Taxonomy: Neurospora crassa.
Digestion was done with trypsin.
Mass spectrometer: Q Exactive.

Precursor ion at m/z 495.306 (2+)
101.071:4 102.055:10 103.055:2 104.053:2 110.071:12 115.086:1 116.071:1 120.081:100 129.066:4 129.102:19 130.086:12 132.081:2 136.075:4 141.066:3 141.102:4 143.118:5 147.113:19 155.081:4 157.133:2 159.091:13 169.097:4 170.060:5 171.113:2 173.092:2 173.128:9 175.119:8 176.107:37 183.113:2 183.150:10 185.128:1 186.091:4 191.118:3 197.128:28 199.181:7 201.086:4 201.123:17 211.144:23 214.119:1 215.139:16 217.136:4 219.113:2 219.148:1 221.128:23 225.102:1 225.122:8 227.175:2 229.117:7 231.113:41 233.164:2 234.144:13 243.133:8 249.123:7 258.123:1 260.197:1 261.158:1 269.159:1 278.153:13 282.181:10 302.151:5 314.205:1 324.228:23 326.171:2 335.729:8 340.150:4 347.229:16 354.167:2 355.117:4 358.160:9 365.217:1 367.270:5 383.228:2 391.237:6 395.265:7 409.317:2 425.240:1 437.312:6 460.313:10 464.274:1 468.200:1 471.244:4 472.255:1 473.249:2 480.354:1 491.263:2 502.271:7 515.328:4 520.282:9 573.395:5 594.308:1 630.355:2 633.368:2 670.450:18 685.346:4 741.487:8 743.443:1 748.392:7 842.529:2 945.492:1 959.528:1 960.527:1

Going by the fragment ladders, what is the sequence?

The precursor m/z of 495.306 at charge 2+ translates to a neutral mass of 988.597 Da.

y fragments, read from the C-terminus, starting with one water and one proton (19.018):
y1 147.113: +128.095 = K
y2 234.144: +87.031 = S
y3 347.229: +113.085 = L/I
y4 460.313: +113.084 = L/I
y5 573.395: +113.082 = L/I
y6 670.450: +97.055 = P
y7 741.487: +71.037 = A
y8 842.529: +101.042 = T
Delta (MH+ - last y): 147.08 = F

The sequence assigned to this spectrum is FTAPLILSK, and its computed mass is 988.596 Da. These steps cannot tell L from I.

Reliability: firm, 99%
Fragment assignments: 120.081 immonium F, 129.102 y1-18, 130.086 y1-17, 147.113 y1, 221.128 a2, 231.113 b2-18, 234.144 y2, 249.123 b2, 282.181 internal APL, 302.151 b3-18, 314.205 internal ILS, 324.228 internal PLI, 335.729 y6^2, 347.229 y3, 383.228 internal TAPL, 395.265 internal APLI, 437.312 internal PLIL, 460.313 y4, 573.395 y5, 670.450 y6, 741.487 y7, 842.529 y8